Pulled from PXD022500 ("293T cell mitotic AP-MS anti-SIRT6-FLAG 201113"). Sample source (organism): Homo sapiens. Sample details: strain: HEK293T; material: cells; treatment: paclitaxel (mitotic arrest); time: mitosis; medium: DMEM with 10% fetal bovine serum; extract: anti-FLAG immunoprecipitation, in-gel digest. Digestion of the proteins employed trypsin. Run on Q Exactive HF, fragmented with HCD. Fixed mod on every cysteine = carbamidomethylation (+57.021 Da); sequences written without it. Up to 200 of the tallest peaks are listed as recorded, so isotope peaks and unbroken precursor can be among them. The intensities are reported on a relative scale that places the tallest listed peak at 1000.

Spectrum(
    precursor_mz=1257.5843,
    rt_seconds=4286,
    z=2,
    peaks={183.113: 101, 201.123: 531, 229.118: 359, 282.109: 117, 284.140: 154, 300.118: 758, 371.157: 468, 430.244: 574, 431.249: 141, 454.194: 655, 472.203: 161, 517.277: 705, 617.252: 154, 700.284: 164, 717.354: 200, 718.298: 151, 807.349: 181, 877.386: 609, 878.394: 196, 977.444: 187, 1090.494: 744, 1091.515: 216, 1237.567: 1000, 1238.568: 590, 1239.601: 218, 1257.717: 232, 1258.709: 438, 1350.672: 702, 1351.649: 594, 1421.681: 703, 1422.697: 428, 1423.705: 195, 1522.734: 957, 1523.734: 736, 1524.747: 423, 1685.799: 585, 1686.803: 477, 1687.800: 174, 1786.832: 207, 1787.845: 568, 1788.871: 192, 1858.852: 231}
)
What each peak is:
a(2) 201.123
b(2) 229.118
int. PSD-H2O 282.109
int. PW 284.140
int. PSD 300.118
int. PSDA 371.157
y(3) 430.244
y(3)+i 431.249
int. PSDAT 472.203
y(4) 517.277
y(6) 717.354
y(7) 877.386
y(7)+i 878.394
y(9) 1090.494
y(10) 1237.567
y(10)+i 1238.568
y(12) 1421.681
y(13) 1522.734
y(13)+i 1523.734
y(13)+2i 1524.747
y(14) 1685.799
y(14)+i 1686.803
y(14)+2i 1687.800
y(15) 1786.832
Plausible peptides:
1) DLEPSDATYTALFNVCAESPWK (0.99)
Molecular formula: C112H164N26O38S
Error: +4.8 ppm
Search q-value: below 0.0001
Taxon: Homo sapiens
Residues whose order the peaks leave open: D1-L2, E3-A7, A11-L12, N14-V15, A17-E18, P20-K22